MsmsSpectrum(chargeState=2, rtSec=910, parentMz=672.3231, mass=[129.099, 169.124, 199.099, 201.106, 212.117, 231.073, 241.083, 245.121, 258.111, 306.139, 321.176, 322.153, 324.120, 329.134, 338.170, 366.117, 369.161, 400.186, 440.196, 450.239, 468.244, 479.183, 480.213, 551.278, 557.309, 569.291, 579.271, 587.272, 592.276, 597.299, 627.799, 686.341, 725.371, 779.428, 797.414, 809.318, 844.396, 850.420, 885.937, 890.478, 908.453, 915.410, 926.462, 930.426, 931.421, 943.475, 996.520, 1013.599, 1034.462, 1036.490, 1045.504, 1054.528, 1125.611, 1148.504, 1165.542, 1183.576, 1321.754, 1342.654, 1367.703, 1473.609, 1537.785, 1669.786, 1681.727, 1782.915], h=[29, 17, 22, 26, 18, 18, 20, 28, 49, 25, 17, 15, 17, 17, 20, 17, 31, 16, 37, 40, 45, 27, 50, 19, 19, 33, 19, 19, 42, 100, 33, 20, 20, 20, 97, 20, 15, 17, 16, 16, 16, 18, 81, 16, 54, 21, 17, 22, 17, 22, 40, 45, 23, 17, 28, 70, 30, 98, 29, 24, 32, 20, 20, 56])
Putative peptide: (-17.03)-QEKVESLEQEAA (confidence 99%)
Mods: cyclisation to pyroglutamate on the N-terminus; Calculated mass: 1342.6252 Da; Error: +4.8 ppm; Bonds covered: 8 of 11; Protein's organism: Homo sapiens; Order not fixed by the main ion series: Q1-E2, K3-V4, S6-L7
Annotation:
b5: 597.30
b7: 797.41
b8: 926.46
b10: 1183.58
b4: 468.24
b9: 1054.53
b10^2+: 592.28
b4-H2O: 450.24
b11^2+: 627.80
b10-H2O: 1165.54
b9-H2O: 1036.49
b7-H2O: 779.43
b2: 241.08
b5-H2O: 579.27
b8-H2O: 908.45
y4-H2O: 400.19

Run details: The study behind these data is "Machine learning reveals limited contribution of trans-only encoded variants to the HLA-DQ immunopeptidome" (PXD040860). The biological material was derived from Homo sapiens. Recorded for this sample: run type: fraction series; strain: IHW09093; material: HLA-homozygous B lymphoblastoid cells; medium: RPMI with 15% fetal bovine serum and sodium pyruvate; extract: HLA-DQ-bound peptides (SPVL3 antibody affinity eluate); fraction: RP-HPLC fraction 19. The experiment did not involve protease digestion of the sample. The experiment used TripleTOF 5600 as its mass spectrometer.